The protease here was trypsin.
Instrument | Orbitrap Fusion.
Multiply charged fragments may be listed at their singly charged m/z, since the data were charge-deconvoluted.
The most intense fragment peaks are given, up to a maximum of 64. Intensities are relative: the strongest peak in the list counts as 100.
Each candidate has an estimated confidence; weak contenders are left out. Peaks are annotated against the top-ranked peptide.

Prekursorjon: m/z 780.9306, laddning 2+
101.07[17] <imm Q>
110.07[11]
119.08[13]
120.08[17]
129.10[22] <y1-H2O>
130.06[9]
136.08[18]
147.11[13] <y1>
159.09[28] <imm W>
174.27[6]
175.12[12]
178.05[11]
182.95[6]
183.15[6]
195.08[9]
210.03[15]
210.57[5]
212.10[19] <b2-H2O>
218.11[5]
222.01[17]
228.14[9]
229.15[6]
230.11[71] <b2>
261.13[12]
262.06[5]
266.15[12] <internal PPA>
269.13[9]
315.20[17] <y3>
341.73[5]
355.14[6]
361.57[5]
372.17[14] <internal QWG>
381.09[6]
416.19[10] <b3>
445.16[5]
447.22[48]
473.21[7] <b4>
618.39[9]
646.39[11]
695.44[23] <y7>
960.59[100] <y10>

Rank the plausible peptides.
1. TQWGQPPAPGLLPAK [99%]